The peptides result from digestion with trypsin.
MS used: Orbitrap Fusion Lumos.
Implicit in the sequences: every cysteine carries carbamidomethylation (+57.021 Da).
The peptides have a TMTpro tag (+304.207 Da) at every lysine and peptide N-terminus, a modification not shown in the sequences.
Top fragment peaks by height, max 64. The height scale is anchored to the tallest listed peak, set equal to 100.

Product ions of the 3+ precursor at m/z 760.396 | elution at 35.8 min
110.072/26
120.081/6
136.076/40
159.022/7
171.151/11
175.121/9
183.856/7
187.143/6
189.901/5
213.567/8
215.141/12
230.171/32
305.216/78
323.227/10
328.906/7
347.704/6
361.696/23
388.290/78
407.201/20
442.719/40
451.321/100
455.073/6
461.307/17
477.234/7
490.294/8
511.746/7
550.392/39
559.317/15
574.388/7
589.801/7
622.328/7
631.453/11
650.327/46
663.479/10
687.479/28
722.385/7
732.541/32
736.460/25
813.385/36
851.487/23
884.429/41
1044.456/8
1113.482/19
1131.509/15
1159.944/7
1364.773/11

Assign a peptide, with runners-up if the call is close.
QGCYACSVVVDGEVK - 0.99

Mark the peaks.
m/z 136.076: imm(Y)
m/z 305.216: cleaved tag
m/z 451.321: y1
m/z 490.294: b2
m/z 550.392: y2
m/z 622.328: a3
m/z 650.327: b3
m/z 736.460: y4
m/z 813.385: b4
m/z 851.487: y5
m/z 884.429: b5
m/z 1044.456: b6
m/z 1113.482: b7-H2O
m/z 1131.509: b7